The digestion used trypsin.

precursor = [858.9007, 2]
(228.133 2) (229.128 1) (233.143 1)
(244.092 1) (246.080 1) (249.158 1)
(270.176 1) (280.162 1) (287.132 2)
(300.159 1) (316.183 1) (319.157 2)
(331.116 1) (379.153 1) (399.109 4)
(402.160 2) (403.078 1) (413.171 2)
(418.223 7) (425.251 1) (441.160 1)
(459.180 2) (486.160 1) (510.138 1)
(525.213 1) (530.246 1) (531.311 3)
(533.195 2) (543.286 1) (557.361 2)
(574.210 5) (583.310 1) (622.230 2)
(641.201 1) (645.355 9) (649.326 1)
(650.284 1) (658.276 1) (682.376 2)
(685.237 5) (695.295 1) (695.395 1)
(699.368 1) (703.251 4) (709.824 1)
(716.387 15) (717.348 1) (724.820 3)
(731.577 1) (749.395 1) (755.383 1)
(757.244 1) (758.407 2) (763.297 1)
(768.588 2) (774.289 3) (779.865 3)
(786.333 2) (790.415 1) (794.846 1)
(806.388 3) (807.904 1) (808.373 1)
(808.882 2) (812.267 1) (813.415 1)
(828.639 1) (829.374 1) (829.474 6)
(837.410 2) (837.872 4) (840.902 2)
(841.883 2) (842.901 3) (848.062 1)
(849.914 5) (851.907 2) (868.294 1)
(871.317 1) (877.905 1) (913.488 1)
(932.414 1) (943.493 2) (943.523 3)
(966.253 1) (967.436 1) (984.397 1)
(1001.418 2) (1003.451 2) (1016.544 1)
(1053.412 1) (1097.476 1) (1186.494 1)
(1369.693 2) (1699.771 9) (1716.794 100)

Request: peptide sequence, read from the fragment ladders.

For precursor m/z 858.9007 and charge 2+: neutral mass 1715.787 Da.

y ladder as read from the C-terminus, with water plus a proton (19.018) as the base:
y 319.157: +300.139 = a gap (could be H + Y, or N + W, in either order)
y 418.223: +99.066 = V
y 531.311: +113.088 = L/I
y 645.355: +114.044 = N
y 716.387: +71.032 = A
y 829.474: +113.087 = L/I
y 943.523: +114.049 = N
Last y -> MH+ (whole peptide): 773.27 = a gap, left open

b fragments, read from the N-terminus, starting with one proton (1.007):
b 287.132: +286.125 = a gap, left open
b 402.160: +115.028 = D
b 459.180: +57.020 = G
b 574.210: +115.030 = D
b 703.251: +129.041 = E
b 774.289: +71.038 = A
b 1001.418: +227.129 = a gap (could be A + R, or L/I + N, or Q + V, in either order)
b 1186.494: +185.076 = a gap (could be A + N, or G + Q, in either order)

Result: [286.125]DGDEANLANLV[300.139], incomplete where a mass is shown. L stands for leucine or isoleucine, which have the same mass.

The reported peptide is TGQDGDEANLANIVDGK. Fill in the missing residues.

286.125 Da is TGQ, whose residues add up to 286.128.
300.139 Da is DGK, whose residues add up to 300.143.
The peptide's calculated mass is 1715.796 Da.

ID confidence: 99%
What each peak is: 287.132 b3 | 319.157 y3 | 402.160 b4 | 418.223 y4 | 459.180 b5 | 531.311 y5 | 574.210 b6 | 645.355 y6 | 649.326 y13-H2O 2+ | 685.237 b7-H2O | 699.368 y7-NH3 | 703.251 b7 | 716.387 y7 | 774.289 b8 | 779.865 y15 2+ | 808.373 y16 2+ | 829.474 y8 | 871.317 b9-NH3 | 943.523 y9 | 984.397 b10-NH3 | 1001.418 b10 | 1186.494 b12 | 1716.794 precursor